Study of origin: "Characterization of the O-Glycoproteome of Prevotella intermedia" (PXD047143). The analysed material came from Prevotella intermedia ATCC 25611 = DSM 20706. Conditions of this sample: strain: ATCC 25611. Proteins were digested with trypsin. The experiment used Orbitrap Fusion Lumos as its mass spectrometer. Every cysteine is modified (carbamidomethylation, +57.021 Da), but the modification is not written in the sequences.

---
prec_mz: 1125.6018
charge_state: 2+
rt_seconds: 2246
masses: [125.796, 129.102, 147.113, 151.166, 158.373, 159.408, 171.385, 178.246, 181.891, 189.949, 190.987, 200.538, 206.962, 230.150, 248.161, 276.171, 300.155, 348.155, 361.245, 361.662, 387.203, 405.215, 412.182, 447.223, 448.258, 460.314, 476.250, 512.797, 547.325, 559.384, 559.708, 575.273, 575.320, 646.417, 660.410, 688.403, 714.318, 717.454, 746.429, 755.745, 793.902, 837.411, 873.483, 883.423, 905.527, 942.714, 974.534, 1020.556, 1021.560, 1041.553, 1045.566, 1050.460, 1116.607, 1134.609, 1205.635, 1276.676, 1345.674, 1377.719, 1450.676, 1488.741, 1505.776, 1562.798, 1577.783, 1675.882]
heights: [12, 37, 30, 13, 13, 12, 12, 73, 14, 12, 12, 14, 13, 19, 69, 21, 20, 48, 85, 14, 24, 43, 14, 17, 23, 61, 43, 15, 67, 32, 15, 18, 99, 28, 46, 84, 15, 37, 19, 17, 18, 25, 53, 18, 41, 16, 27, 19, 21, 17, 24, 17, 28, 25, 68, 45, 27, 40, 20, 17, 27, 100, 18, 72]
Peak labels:
  147.113 y1
  248.161 y2
  361.245 y3
  460.314 y4
  559.384 y5
  646.417 y6
  717.454 y7
  905.527 y9
  1020.556 y10
  1134.609 y11
  1205.635 y12
  1276.676 y13
  1377.719 y14
  1505.776 y15
  1562.798 y16
  1675.882 y17
  276.171 b2
  405.215 b3
  476.250 b4
  575.320 b5
  688.403 b6
  873.483 b8
  974.534 b9
  1045.566 b10
  1116.607 b11
  1345.674 b13
  129.102 y1-H2O
  230.150 y2-H2O
  1488.741 y15-NH3
  387.203 b3-H2O
  793.902 b16-H2O++
  837.411 b17-H2O++
  448.258 a4
  547.325 a5
  660.410 a6
  300.155 EAV internal
  348.155 FEA internal
  447.223 FEAV internal
  1021.560 y10 M+1
Likeliest peptide: KFEAVLGQTAANDSTASVVLTK, confident
Modified residues: none; Formula: C98H164N26O34; Monoisotopic mass: 2249.1903 Da; Precursor error: -0.6 ppm; Explained intensity: 79%; Backbone bonds with an ion: 19 of 21; Observed mass: 2249.189 Da; Order not shown by the fragments: K1-F2, S14-T15